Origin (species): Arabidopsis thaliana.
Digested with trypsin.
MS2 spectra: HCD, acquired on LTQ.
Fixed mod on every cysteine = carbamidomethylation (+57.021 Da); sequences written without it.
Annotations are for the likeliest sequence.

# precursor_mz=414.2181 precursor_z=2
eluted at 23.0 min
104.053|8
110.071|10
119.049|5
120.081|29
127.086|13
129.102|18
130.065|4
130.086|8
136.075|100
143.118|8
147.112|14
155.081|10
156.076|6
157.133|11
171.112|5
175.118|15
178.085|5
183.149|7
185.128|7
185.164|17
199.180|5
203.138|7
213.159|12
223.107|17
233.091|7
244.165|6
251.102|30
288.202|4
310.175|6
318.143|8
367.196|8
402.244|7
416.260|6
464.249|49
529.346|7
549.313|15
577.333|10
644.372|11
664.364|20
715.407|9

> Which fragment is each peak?
y1 +K (147.112) | y2 +Y (310.175) | y3 +G (367.196) | y4 +P (464.249) | y5 +L (577.333) | y6 +S (664.364) | b2 +YS (251.102) | y1-18 (129.102) | y1-17 (130.086) | b2-18 (233.091) | a2 (223.107) | int PG-28 (127.086) | int PG (155.081) | int PGY (318.143) | imm. Y (136.075)

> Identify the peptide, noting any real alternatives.
YSLPGYK
Conf.: near certain
Competing matches: none found

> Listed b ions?
b2.

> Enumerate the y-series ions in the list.
y1, y2, y3, y4, y5 and y6.

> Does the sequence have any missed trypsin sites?
Count: 0.

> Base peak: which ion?
m/z 136.075, ion imm. Y, the immonium ion of tyrosine.